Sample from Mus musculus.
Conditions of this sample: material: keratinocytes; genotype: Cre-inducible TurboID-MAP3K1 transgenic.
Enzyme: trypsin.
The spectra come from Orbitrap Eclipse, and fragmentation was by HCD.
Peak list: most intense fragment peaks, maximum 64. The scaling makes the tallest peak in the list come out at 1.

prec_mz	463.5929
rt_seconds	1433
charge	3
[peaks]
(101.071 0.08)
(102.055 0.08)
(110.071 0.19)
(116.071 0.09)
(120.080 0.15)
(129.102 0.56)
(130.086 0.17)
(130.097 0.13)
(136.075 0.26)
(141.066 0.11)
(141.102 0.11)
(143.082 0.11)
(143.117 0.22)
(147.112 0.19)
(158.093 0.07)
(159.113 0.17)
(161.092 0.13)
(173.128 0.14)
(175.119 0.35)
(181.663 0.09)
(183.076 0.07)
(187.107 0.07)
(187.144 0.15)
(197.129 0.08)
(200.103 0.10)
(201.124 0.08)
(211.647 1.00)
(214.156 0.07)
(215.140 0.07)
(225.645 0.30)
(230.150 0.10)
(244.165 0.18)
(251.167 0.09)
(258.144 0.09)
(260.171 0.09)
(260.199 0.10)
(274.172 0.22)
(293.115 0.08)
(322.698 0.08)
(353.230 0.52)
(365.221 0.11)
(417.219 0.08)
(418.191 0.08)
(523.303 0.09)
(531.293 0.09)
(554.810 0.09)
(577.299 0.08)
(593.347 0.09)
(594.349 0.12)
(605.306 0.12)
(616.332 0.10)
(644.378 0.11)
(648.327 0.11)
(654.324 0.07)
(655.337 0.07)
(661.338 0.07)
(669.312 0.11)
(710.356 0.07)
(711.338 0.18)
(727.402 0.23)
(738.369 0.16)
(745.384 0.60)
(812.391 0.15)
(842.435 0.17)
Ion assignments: {"175.119": "y1", "577.299": "y5", "648.327": "y6", "745.384": "y7", "842.435": "y8", "353.230": "b3", "225.645": "b4^2", "274.172": "b5^2", "322.698": "b6^2", "158.093": "y1-NH3", "120.080": "b2-NH3^2"}
Candidate sequences:
  VRPPPPPADSVTR [near certain, 98%]
Molecular formula: C61H101N19O18
Mass error: -0.2 ppm
Matched intensity: 26%
Backbone bonds with an ion: 7 of 12
Precursor neutral mass: 1387.757 Da
Order taken from the database: V1-P3, D9-T12